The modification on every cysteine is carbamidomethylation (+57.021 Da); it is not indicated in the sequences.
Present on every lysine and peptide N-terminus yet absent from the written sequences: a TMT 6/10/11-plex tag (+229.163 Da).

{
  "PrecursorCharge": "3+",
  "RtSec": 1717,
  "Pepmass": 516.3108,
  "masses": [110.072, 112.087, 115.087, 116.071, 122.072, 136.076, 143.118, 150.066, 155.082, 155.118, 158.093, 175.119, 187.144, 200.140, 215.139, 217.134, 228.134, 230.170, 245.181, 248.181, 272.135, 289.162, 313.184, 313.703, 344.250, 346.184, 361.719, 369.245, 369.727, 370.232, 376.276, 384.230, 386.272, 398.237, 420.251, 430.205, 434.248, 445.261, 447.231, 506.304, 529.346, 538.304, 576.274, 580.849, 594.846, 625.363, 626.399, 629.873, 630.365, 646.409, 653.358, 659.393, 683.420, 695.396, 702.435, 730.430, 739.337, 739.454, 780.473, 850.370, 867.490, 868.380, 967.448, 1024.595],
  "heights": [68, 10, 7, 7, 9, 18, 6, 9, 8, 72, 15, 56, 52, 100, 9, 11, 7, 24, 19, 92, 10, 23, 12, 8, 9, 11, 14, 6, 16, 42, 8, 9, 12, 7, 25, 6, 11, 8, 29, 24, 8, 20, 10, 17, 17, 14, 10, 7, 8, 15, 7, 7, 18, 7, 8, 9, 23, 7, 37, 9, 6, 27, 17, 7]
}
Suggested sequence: RHPFPGPGLAIR (99%)
Chemical formula: C69[13C]4H116N21[15N]O15
Mass error: +0.7 ppm
Explained intensity: 29%
Backbone bonds with an ion: 10 of 11
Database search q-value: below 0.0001
Measured neutral mass: 1545.911 Da
Order not shown by the fragments: P3-F4
Matched peaks: 175.119 is y1, 529.346 is y5, 626.399 is y6, 313.703 is y6(2+), 683.420 is y7, 780.473 is y8, 1024.595 is y10, 386.272 is b1, 384.230 is b4(2+), 538.304 is b8(2+), 594.846 is b9(2+), 630.365 is b10(2+), 158.093 is y1-17, 506.304 is b2-17, 110.072 is imm. H, 112.087 is imm. R-17, 230.170 is tag ion

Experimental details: Material from Synechococcus elongatus PCC 7942 = FACHB-805 was analysed. Proteolysis: trypsin. Source instrument: Q Exactive HF.